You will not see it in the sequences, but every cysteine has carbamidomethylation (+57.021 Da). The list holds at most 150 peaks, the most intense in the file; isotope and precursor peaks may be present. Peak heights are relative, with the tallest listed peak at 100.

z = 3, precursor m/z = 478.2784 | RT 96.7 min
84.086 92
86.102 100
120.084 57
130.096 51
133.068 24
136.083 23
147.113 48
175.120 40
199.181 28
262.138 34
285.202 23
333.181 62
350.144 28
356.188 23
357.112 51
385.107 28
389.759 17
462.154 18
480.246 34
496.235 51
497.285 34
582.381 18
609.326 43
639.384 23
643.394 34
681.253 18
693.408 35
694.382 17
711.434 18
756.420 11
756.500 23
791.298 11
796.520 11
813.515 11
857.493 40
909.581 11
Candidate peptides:
#1 KRPDITIIYADK - 99%
Modifications: none
Formula: C65H109N17O19
Monoisotopic mass: 1431.8086 Da
Precursor mass error: +3.3 ppm
Order not shown by the fragments: K1-R2, P3-D4, I5-I7
Peak identities: 147.113 (y1) | 262.138 (y2) | 285.202 (b2) | 333.181 (y3) | 496.235 (y4) | 497.285 (b4) | 609.326 (y5) | 693.408 (b6-H2O) | 694.382 (b6-NH3)

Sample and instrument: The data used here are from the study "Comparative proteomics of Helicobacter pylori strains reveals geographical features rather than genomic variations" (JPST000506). Sample details: organism: Helicobacter pylori. Protease used: trypsin.